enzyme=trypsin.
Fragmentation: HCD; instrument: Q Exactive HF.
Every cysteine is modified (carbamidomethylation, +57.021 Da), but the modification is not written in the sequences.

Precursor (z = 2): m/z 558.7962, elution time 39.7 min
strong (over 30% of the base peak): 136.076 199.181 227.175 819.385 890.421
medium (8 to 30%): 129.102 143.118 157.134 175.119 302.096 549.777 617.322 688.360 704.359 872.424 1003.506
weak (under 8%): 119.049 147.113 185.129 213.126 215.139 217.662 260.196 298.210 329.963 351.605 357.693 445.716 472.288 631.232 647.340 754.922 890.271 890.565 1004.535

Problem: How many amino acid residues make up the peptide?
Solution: The peptide has 11 residues.

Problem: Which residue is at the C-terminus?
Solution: K = lysine.

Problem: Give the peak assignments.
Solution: 129.102: y1-H2O+ | 147.113: y1+ | 157.134: LA-CO internal | 185.129: LA internal | 199.181: a2+ | 227.175: b2+ | 260.196: y2+ | 298.210: b3+ | 445.716: y9++ | 647.340: y6+ | 704.359: y7+ | 819.385: y8+ | 890.421: y9+ | 1003.506: y10+

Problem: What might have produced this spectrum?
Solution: {"ILADGSGQDIK": "very high"}

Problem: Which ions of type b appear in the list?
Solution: b2 and b3.

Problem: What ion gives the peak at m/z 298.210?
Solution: Ion b3+ is the peak at m/z 298.210: the first 3 residues (ILA), charge 1+.